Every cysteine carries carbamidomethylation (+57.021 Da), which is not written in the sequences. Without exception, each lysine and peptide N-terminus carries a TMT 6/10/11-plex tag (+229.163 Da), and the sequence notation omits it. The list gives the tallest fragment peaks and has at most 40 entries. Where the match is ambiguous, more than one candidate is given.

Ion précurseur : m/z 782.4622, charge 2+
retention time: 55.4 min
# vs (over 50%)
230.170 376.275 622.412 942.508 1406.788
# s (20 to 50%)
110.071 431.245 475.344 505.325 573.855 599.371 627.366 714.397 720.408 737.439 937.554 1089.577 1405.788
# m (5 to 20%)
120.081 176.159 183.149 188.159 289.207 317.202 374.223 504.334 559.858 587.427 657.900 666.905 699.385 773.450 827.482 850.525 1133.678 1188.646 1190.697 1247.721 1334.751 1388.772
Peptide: SGGPVSLDFVK [99%]
Mods: only the fixed ones
Molecular formula: C66[13C]8H120N14[15N]2O20
Precursor error: +1.6 ppm
Bonds covered: 9 of 10
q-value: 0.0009
From protein: Sarcosine dehydrogenase, mitochondrial (Sardh, Q99LB7)
Location: 875-885
Specificity: one end was not made by the enzyme
Annotation: 376.275 [y1] | 475.344 [y2] | 622.412 [y3] | 737.439 [y4] | 850.525 [y5] | 937.554 [y6] | 1133.678 [y8] | 1190.697 [y9] | 1247.721 [y10] | 317.202 [b1] | 374.223 [b2] | 431.245 [b3] | 627.366 [b5] | 714.397 [b6] | 827.482 [b7] | 942.508 [b8] | 1089.577 [b9] | 1188.646 [b10] | 720.408 [y4-NH3] | 289.207 [a1] | 599.371 [a5] | 773.450 [parent-H2O++] | 120.081 [F immonium] | 230.170 [whole tag]

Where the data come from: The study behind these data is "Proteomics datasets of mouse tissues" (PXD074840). The sample analysed here came from Mus musculus. Conditions of this sample: strain: C57BL/6N; sex: male and female mixed in TMT set. Digestion was done with trypsin. The fragmentation method was HCD, and the measurements were made on Orbitrap Exploris 240.